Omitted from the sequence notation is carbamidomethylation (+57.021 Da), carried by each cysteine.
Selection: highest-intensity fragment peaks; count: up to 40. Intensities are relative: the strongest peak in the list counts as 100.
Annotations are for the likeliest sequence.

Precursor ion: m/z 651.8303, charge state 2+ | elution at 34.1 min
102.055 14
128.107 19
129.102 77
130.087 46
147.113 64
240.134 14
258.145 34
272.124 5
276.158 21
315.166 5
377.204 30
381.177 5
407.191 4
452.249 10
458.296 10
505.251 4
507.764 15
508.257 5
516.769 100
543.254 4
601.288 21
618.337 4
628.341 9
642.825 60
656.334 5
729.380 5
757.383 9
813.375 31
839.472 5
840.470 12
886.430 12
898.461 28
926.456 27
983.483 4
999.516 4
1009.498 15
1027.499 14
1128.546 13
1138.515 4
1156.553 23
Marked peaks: 102.055: immonium E, 128.107: a1, 129.102: y1-H2O, 130.087: y1-NH3, 147.113: y1, 258.145: y2-H2O, 276.158: y2, 377.204: y3, 407.191: b7²⁺, 452.249: y8²⁺, 505.251: b9-H2O²⁺, 507.764: y9-H2O²⁺, 508.257: y9-NH3²⁺, 516.769: y9²⁺, 642.825: parent-H2O²⁺, 729.380: y7-H2O, 813.375: b7, 898.461: a8, 926.456: b8, 999.516: a9, 1009.498: b9-H2O, 1027.499: b9, 1156.553: b10
Likeliest peptide: (+42.01)-LDEREAGITEK, probability 0.85
PTMs: acetylation on the N-terminus | Chemical formula: C54H91N15O22 | Precursor mass error: -0.2 ppm | Intensity explained: 82% | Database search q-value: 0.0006 | Taxon: Homo sapiens | Residues the ladder does not order: L1-D2, R4-G7

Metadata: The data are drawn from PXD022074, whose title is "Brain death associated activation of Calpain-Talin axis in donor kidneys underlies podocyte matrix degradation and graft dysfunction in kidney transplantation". The sample under study is from Homo sapiens. Sample conditions: run type: fraction series; material: kidney cortex biopsy, pooled; fraction: gel slice 19. Proteolytic enzyme: trypsin. Spectrometer: Q Exactive HF.